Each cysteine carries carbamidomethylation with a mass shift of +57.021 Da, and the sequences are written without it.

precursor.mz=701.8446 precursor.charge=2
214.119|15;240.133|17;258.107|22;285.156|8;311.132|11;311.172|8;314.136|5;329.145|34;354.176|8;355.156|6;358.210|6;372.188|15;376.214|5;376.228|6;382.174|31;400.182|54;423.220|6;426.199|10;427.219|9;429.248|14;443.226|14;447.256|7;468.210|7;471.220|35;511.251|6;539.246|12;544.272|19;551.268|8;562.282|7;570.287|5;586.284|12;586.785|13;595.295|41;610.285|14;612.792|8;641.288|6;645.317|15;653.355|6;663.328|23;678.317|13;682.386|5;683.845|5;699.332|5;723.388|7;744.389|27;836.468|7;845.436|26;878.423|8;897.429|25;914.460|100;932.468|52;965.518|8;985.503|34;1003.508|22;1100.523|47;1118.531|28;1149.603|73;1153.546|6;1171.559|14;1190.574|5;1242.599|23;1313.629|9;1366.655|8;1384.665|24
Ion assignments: y(5) = 447.26, y(6) = 562.28, y(7) = 645.32, y(8) = 744.39, y(9) = 845.44, y(9) 2+ = 423.22, y(10) = 932.47, y(11) = 1003.51, y(12) = 1118.53, b(3) = 214.12, b(4) = 285.16, b(5) = 400.18, b(6) = 471.22, y(4)-H2O = 358.21, y(5)-H2O = 429.25, y(6)-H2O = 544.27, y(10)-H2O = 914.46, y(11)-H2O = 985.50, y(12)-H2O = 1100.52, y(13)-H2O = 1171.56, y(13)-H2O 2+ = 586.28, y(14)-H2O = 1242.60, y(15)-H2O = 1313.63, b(5)-H2O = 382.17, b(8)-H2O = 641.29, a(5) = 372.19, a(6) = 443.23, internal-AAD = 258.11, internal-AAAD = 329.15, y(13)-H2O 2+ 13C = 586.79
Possible identities:
* AAAADASTVT(-h2o)DAASAK (40%)
* AAAADASTVTDAAS(-h2o)AK (25%)
* AAAADASTVTD(-h2o)AASAK (15%)

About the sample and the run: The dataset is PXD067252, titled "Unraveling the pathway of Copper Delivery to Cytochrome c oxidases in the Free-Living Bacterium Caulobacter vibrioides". Sample source (organism): Caulobacter vibrioides NA1000. Sample conditions: strain: NA1000; material: whole cells. Cleavage enzyme: trypsin. Instrument = timsTOF Pro.